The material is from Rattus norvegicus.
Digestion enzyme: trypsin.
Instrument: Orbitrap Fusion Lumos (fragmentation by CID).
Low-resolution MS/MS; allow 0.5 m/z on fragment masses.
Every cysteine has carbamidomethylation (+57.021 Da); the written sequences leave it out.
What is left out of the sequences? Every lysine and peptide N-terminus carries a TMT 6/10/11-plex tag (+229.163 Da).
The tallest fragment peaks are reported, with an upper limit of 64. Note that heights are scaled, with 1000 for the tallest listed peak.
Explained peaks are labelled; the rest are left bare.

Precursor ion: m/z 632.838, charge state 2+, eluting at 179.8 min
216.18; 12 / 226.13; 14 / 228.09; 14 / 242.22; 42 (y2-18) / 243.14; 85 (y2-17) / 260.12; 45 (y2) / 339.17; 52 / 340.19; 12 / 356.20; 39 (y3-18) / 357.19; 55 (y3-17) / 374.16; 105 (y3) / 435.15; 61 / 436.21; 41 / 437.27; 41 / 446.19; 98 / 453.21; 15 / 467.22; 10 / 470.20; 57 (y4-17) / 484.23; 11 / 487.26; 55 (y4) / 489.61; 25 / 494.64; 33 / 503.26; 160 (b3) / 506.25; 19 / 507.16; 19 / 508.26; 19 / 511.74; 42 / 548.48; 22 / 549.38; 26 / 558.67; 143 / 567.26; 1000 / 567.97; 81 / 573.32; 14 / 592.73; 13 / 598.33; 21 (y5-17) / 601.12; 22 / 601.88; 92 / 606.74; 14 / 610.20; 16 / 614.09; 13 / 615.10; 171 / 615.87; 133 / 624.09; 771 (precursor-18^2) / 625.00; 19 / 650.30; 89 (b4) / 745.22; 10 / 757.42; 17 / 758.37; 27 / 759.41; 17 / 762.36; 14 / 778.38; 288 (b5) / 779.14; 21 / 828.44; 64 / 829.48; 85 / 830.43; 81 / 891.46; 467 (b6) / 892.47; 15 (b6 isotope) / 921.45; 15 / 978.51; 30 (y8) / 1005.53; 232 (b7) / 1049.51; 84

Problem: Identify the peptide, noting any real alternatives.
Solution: {"GTDFQLNQL": "99%"}

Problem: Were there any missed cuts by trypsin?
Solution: None were missed.

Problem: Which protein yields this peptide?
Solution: Serotransferrin (Tf, P12346), residues 123 to 131; it is shared, with other genes numbering 1.

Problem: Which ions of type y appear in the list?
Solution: y2, y3, y4 and y8.

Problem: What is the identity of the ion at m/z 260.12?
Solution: The m/z 260.12 peak is y2, meaning the last 2 residues (QL), charge 1+.